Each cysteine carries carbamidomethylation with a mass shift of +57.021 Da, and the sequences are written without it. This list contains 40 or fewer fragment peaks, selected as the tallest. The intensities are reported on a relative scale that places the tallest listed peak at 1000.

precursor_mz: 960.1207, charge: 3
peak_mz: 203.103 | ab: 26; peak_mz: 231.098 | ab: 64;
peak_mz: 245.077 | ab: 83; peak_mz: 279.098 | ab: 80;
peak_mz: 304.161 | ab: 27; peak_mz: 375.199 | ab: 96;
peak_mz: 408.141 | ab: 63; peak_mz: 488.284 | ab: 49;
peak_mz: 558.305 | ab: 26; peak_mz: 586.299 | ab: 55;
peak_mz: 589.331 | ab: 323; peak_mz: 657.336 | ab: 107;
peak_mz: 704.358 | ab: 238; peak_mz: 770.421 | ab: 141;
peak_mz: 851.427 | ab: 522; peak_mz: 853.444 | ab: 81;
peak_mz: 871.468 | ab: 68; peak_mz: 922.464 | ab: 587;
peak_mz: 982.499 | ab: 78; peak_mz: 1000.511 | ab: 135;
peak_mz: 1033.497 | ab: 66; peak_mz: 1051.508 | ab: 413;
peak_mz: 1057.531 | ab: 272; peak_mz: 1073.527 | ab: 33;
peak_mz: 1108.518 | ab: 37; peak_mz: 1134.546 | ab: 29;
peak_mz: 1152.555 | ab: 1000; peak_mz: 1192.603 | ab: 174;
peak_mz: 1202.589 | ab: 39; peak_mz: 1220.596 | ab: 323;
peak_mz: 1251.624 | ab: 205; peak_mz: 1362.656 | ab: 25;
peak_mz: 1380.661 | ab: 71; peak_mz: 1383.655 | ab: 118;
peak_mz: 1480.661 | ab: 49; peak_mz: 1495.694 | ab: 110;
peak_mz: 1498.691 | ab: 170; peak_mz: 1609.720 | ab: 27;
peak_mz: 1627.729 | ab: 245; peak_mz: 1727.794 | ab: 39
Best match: FSTIHALTEGYYDEVTEAFDTIAER (prob. 99%)
Mods: none | Elemental formula: C129H188N30O45 | Mass error: +2.0 ppm | Matched intensity: 96% | Backbone bonds with an ion: 19 of 24 | Order taken from the database: F1-H5, E24-R25
Assignments: 203.103 int. TE-CO; 231.098 int. TE; 245.077 int. DE; 279.098 int. YD; 304.161 y2; 375.199 y3; 408.141 int. YDE; 488.284 y4; 558.305 a5; 586.299 b5; 589.331 y5; 657.336 b6; 704.358 y6; 770.421 b7; 851.427 y7; 871.468 b8; 922.464 y8; 982.499 b9-H2O; 1000.511 b9; 1033.497 y9-H2O; 1051.508 y9; 1057.531 b10; 1134.546 y10-H2O; 1152.555 y10; 1192.603 a11; 1202.589 b11-H2O; 1220.596 b11; 1251.624 y11; 1362.656 y12-H2O; 1380.661 y12; 1383.655 b12; 1495.694 y13; 1498.691 b13; 1609.720 b14-H2O; 1627.729 b14

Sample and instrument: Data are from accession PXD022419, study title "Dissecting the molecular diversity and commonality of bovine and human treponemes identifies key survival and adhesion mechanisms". Proteins were subjected to digestion with trypsin. Tandem mass spectra were obtained on Q Exactive.